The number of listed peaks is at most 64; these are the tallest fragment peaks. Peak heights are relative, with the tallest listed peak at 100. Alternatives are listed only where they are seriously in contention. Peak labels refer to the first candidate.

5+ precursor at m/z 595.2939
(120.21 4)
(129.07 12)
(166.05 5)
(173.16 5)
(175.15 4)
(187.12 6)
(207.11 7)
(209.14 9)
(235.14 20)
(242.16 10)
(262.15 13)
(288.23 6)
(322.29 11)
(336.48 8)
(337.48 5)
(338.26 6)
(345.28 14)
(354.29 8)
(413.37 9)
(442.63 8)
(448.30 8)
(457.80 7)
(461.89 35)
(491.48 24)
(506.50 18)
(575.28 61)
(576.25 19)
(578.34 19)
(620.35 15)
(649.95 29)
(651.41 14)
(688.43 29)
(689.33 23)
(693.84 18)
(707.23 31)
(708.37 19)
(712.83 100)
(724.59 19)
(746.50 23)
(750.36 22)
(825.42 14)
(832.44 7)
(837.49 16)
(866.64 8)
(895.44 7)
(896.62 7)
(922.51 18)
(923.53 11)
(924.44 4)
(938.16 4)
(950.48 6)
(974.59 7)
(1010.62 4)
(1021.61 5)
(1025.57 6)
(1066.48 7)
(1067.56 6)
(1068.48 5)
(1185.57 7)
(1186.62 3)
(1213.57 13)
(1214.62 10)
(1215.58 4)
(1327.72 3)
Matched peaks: 175.15 -> y_1 +R; 262.15 -> y_2 +S; 575.28 -> y_5 +PSE; 288.23 -> y_5^2+; 688.43 -> y_6 +L; 825.42 -> y_7 +H; 413.37 -> y_7^2+; 922.51 -> y_8 +P; 461.89 -> y_8^2+; 866.64 -> y_16^2+; 578.34 -> y_16^3+; 649.95 -> y_18^3+ +SQ; 712.83 -> y_20^3+ +GM; 750.36 -> y_21^3+ +L; 209.14 -> b_2 +AH; 322.29 -> b_3 +L; 895.44 -> b_9; 448.30 -> b_9^2+; 620.35 -> b_6-H2O; 707.23 -> b_7-H2O; 1213.57 -> a_12; 120.21 -> Imm-F; 576.25 -> y_5 iso1; 923.53 -> y_8 iso1
Proposed peptides:
#1 AHLDNSSLGMSQPRPSPGAFPHLPSESR [secure, 99%]
Theoretical neutral mass: 2971.4359 Da | Intensity explained: 56% | Taxon: Mus musculus

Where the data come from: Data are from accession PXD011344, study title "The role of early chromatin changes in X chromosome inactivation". Organism: Mus musculus. Recorded for this sample: strain: TX1072 female embryonic stem cell line or derived clone; material: embryonic stem cell nuclear extract; extract: anti-FLAG immunoprecipitation, on-bead digest. The protein sample was treated with trypsin for digestion. Acquisition: HCD on Orbitrap Fusion. MS2 resolution: low (0.5 m/z tolerance).